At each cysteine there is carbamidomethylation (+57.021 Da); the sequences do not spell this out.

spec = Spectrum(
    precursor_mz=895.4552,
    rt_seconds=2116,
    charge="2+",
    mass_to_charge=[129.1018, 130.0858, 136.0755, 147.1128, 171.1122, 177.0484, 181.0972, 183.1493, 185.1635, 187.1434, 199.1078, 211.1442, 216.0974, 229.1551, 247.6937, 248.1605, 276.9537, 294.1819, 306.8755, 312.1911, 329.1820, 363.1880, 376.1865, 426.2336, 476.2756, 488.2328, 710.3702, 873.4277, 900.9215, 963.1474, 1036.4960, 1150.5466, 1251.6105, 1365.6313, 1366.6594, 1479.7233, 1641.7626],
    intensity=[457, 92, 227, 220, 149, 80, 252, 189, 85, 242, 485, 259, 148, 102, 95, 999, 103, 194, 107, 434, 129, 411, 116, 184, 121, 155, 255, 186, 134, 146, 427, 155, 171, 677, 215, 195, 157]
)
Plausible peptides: {"IPTINTNYYSFLDTK": 0.99}
Modified residues: none; Matched intensity: 77%; Backbone bonds with an ion: 11 of 14
Peak assignments: y1+ (147.1128) | y2+ (248.1605) | y3+ (363.1880) | y4+ (476.2756) | y6+ (710.3702) | y7+ (873.4277) | y8+ (1036.4960) | y9+ (1150.5466) | y11+ (1365.6313) | b2+ (211.1442) | b3+ (312.1911) | y1-H2O+ (129.1018) | y1-NH3+ (130.0858) | b3-H2O+ (294.1819) | a2+ (183.1493) | internal PT-CO (171.1122) | internal PT-H2O (181.0972) | internal PT (199.1078) | internal NT (216.0974) | internal TIN (329.1820) | internal FLD (376.1865) | internal PTIN (426.2336) | imm(Y) (136.0755)

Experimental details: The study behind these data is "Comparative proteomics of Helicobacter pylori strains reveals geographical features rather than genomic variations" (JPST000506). Recorded for this sample: organism: Helicobacter pylori. For digestion, trypsin was used.